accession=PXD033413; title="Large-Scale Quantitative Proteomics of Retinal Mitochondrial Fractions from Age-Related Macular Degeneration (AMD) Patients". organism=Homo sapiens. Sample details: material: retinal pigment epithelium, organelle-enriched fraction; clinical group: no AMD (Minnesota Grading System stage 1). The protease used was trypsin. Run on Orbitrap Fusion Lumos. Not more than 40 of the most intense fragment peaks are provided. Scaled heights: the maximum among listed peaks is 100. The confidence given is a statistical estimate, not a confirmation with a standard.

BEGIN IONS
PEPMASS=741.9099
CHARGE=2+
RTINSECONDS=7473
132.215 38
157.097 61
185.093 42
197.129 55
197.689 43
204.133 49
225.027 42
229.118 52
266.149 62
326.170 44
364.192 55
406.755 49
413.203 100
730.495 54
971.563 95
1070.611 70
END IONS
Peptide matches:
1) SPVEVAQDVLAAVGK (90%)
Modifications: none | Formula: C65H111N17O22 | Theoretical neutral mass: 1481.8090 Da | Precursor mass error: -2.5 ppm | Bond coverage: 4 of 14 | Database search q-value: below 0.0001 | Taxon: Homo sapiens | Observed mass: 1481.805 Da
Interpreted peaks: y2 = 204.13 | y10 = 971.56 | y11 = 1070.61 | b2 = 185.09 | b4 = 413.20 | b3-H2O = 266.15 | a2 = 157.10 | int(PV) = 197.13 | int(VE) = 229.12 | int(PVE) = 326.17